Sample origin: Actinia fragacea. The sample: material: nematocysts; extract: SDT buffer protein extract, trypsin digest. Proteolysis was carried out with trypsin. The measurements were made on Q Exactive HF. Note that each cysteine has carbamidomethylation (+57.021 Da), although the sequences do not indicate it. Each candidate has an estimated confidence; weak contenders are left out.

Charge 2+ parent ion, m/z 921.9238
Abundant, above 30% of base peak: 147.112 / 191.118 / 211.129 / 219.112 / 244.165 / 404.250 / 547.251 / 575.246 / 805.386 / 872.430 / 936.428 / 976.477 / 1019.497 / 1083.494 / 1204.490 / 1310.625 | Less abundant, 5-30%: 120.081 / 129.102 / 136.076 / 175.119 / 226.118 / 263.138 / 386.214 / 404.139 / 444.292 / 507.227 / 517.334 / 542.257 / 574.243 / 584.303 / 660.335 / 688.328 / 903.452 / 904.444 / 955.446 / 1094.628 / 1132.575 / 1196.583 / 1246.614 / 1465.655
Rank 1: AFADQNLFMAM[+15.9949]NTQPK
Confidence: 90%
Modified residues: oxidation on M11 | Monoisotopic mass: 1841.8440 Da | Intensity explained: 45% | Backbone bonds with an ion: 8 of 15 | Order not shown by the fragments: A1-F2, A3-Q5, A10-Q14
Peak identities:
| m/z | ion |
|---|---|
| 120.081 | imm F |
| 129.102 | y1-H2O |
| 147.112 | y1 |
| 191.118 | a2 |
| 219.112 | b2 |
| 244.165 | y2 |
| 805.386 | y7 |
| 872.430 | y8-CH4SO |
| 936.428 | y8 |
| 1019.497 | y9-CH4SO |
| 1083.494 | y9 |
| 1132.575 | y10-CH4SO |
| 1196.583 | y10 |
| 1310.625 | y11 |